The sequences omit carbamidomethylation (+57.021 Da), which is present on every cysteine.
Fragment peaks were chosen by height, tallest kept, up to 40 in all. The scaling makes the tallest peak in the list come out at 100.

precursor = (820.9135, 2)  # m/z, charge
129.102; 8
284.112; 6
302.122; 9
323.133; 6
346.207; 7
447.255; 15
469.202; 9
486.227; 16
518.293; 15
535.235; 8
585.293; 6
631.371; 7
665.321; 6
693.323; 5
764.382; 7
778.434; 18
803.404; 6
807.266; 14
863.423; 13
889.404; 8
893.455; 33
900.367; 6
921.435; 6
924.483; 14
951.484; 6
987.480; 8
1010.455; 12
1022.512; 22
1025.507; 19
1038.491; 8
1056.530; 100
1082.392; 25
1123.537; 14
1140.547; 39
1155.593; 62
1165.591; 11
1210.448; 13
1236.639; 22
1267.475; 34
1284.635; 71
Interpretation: NNKEVYDFLATAGAK - 0.99
Modified residues: none | Calculated monoisotopic mass: 1639.8206 Da | Backbone bonds with an ion: 9 of 14 | Precursor neutral mass: 1639.812 Da | Order not shown by the fragments: N1-K3, A12-K15
Identified fragments:
129.102; 8 (y1-18)
284.112; 6 (?)
302.122; 9 (?)
323.133; 6 (?)
346.207; 7 (y4)
447.255; 15 (y5)
469.202; 9 (b4-17)
486.227; 16 (b4)
518.293; 15 (y6)
535.235; 8 (?)
585.293; 6 (b5)
631.371; 7 (y7)
665.321; 6 (?)
693.323; 5 (?)
764.382; 7 (?)
778.434; 18 (y8)
803.404; 6 (?)
807.266; 14 (?)
863.423; 13 (?)
889.404; 8 (?)
893.455; 33 (y9)
900.367; 6 (?)
921.435; 6 (?)
924.483; 14 (?)
951.484; 6 (?)
987.480; 8 (?)
1010.455; 12 (b8)
1022.512; 22 (?)
1025.507; 19 (?)
1038.491; 8 (?)
1056.530; 100 (y10)
1082.392; 25 (?)
1123.537; 14 (b9)
1140.547; 39 (?)
1155.593; 62 (y11)
1165.591; 11 (?)
1210.448; 13 (?)
1236.639; 22 (?)
1267.475; 34 (?)
1284.635; 71 (y12)

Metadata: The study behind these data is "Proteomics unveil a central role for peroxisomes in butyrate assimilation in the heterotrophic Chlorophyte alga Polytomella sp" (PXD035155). The sample derives from Polytomella sp. SAG 198.80. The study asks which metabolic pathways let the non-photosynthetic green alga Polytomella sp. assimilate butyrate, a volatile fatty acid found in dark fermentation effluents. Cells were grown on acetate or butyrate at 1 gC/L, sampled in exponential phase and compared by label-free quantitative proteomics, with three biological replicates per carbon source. Sample details: strain: SAG 198.80; material: cells; medium: HAP medium with acetate (1 gC/L); time: exponential growth phase. Digestion protease: trypsin. MS/MS acquired on Q Exactive HF.